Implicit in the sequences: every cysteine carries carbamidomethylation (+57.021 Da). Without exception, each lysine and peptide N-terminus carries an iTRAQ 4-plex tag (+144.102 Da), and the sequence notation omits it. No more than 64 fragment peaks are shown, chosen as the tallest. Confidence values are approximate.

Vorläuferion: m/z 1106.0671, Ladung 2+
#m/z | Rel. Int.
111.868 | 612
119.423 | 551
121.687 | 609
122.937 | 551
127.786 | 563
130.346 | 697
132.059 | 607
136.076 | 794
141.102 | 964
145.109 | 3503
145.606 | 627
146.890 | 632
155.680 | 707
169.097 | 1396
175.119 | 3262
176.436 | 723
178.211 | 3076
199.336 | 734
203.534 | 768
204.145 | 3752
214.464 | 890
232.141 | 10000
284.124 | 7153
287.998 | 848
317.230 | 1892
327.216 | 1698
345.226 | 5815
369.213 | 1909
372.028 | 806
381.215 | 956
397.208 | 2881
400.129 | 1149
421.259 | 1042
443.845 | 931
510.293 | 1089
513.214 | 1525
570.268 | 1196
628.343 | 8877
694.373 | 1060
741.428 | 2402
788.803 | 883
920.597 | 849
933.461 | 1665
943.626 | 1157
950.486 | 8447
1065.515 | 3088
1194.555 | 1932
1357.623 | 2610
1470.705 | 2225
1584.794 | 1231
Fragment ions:
ion	m/z
y1 +R	175.119
y3 +VF	421.259
y5 +CL	694.373
y7 +QQ	950.486
y8 +D	1065.515
y9 +E	1194.555
y10 +Y	1357.623
y11 +L	1470.705
b1 +S	232.141
b2 +L	345.226
b5 +PAD	628.343
b6 +I	741.428
y7-NH3	933.461
b2-H2O	327.216
a1	204.145
a2	317.230
internal PA-CO	141.102
internal PA	169.097
internal PAD	284.124
internal LPAD	397.208
internal PADIL	510.293
imm. Y	136.076
tag ion	145.109
Best hit: SLPADILYEDQQCLVFR
Match confidence: 99%
Alternatives: nothing close
Mods: only the fixed ones | Theoretical neutral mass: 2210.1163 Da | Precursor mass error: +1.5 ppm | Matched intensity: 75% | Bonds covered: 11 of 16 | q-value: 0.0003 | From protein: Adenosine 5'-monophosphoramidase HINT2 (Hint2, Q9D0S9) | Protein positions: 63-79 | Measured neutral mass: 2210.120 Da | Residues the ladder does not order: P3-D5, C13-L14, V15-F16

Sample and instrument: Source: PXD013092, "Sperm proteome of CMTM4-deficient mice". organism=Mus musculus. Sample details: material: sperm; itraq mix: Cmtm4 knockout and wild type. The proteins were cleaved with trypsin. The mass spectrometer used for acquisition was Q Exactive.